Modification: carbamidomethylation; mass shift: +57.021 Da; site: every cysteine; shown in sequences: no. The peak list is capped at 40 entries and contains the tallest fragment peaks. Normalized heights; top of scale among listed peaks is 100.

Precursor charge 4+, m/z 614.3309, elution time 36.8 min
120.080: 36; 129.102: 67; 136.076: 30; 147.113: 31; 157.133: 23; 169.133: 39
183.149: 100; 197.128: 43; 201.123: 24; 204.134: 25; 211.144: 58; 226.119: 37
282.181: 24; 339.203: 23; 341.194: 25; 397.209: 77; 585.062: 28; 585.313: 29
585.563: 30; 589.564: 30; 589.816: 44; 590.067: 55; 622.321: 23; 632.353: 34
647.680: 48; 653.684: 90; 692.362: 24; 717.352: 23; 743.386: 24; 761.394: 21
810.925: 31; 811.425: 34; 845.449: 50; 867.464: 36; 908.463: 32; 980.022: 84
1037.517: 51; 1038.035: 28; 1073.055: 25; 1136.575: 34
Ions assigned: 147.113 y1, 341.194 y3, 632.353 y5, 761.394 y6, 908.463 y7, 1136.575 y9, 810.925 y13^2+, 867.464 y14^2+, 980.022 y16^2+, 653.684 y16^3+, 1073.055 y18^2+, 589.564 y20^4+, 197.128 b2, 129.102 y1-H2O, 743.386 y6-H2O, 169.133 a2, 183.149 int(PL-CO), 211.144 int(PL), 226.119 int(PQ), 282.181 int(PLA), 339.203 int(PQL), 397.209 int(PLAD), 622.321 int(PLADPQ), 120.080 F immonium, 136.076 Y immonium, 589.816 y20^4+ isotope, 590.067 y20^4+ 2nd isotope, 811.425 y13^2+ isotope
Assignment: VPLADPQLNEKIVEFEYKGHK [99%]
Explained intensity: 76%; Bond coverage: 12 of 20; Residues whose order the peaks leave open: A4-D5, P6-Q7, N9-I12, V13-E14, Y17-K18, G19-H20

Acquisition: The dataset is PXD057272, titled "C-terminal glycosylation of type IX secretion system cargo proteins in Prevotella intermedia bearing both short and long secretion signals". Species of origin: Prevotella intermedia ATCC 25611 = DSM 20706. Anaerobic culture 24 h; membrane, vesicle and culture fluid fractions; partial TFMS deglycosylation; SDS-PAGE into 12 gel segments, in-gel trypsin digestion; nanoLC-MS/MS on Orbitrap Fusion Lumos with FAIMS (-25/-45 V), HCD and targeted CID. Experimental condition: strain: ATCC 25611; medium: brain-heart infusion and tryptic soy broth with hemin, vitamin K and cysteine; time: 24 h growth. Enzyme: trypsin. Instrument of acquisition: Orbitrap Fusion Lumos.